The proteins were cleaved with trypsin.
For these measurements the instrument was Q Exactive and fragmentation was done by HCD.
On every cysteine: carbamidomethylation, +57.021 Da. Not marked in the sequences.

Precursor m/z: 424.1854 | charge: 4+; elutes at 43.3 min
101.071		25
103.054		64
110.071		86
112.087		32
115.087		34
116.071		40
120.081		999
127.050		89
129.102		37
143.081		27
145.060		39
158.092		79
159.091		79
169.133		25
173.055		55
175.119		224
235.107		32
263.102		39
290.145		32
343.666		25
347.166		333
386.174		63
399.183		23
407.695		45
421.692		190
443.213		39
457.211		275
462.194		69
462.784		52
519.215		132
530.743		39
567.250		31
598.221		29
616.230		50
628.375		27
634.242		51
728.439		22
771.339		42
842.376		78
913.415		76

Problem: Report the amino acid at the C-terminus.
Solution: Arginine, written R.

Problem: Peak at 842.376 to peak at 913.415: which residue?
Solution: The interval measures 71.039 and matches alanine (A), residue mass 71.037.

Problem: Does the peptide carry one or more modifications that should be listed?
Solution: No.

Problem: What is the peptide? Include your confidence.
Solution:
  KGEHDFGAAFDGDGDR, probability 0.99

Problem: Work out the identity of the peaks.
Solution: imm. H = 110.071 | imm. R-NH3 = 112.087 | int(AA-CO) = 115.087 | imm. F = 120.081 | int(AA) = 143.081 | int(DG-CO) = 145.060 | y1-NH3 = 158.092 | int(DG) = 173.055 | y1 = 175.119 | int(DF-CO) = 235.107 | int(DF) = 263.102 | y2 = 290.145 | y3 = 347.166 | b7++ = 386.174 | b8++ = 421.692 | b9++ = 457.211 | y4 = 462.194 | y5 = 519.215 | b10++ = 530.743 | b5 = 567.250 | y6-H2O = 616.230 | y6 = 634.242 | b7 = 771.339 | b8 = 842.376 | b9 = 913.415

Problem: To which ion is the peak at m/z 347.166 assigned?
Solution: Ion y3 is the peak at m/z 347.166: the last 3 residues (GDR), charge 1+.

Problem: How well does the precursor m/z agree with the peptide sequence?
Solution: Calculation gives m/z 424.1855, hence an error of -0.2 ppm.

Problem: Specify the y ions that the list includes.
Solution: y1, y2, y3, y4, y5 and y6.